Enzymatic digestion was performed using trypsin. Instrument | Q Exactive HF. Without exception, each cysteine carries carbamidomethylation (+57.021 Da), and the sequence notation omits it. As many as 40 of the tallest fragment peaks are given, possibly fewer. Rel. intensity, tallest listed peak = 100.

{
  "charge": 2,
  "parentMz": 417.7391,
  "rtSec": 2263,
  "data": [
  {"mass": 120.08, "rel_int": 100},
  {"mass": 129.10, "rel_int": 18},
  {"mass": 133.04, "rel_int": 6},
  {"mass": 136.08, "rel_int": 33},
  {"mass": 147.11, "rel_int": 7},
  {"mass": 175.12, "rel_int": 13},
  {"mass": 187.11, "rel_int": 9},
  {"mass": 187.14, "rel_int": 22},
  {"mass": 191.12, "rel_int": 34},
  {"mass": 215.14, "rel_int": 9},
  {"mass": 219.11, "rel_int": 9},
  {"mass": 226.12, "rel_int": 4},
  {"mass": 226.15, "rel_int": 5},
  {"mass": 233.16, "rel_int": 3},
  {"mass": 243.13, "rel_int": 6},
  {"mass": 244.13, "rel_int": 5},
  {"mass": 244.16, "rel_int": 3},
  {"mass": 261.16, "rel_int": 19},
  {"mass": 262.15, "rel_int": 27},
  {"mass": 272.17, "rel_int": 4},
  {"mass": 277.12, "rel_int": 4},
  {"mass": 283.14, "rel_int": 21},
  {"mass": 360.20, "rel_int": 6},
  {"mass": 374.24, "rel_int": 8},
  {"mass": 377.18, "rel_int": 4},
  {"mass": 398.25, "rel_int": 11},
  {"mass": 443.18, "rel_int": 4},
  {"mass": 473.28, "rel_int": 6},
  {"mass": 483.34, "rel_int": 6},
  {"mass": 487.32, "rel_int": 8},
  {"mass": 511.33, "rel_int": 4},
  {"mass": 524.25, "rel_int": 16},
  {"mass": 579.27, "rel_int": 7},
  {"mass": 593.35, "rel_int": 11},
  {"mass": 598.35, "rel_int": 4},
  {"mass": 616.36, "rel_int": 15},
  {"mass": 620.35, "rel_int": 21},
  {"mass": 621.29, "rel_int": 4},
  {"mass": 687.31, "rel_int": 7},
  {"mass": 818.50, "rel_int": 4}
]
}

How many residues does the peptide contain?
The peptide is 7 residues long.

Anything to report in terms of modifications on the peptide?
No modification to report.

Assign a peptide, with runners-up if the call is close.
* AFELINK 0.99

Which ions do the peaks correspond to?
120.08 immonium F, 129.10 y1-H2O, 147.11 y1, 191.12 a2, 215.14 internal EL-CO, 219.11 b2, 243.13 internal EL, 244.13 y2-NH3, 244.16 y4++, 261.16 y2, 277.12 internal FE, 374.24 y3, 487.32 y4, 598.35 y5-H2O, 616.36 y5

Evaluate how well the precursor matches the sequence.
Calculated m/z 417.7396 implies an error of -1.3 ppm.

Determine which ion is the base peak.
m/z 120.08: immonium F, the immonium ion of phenylalanine.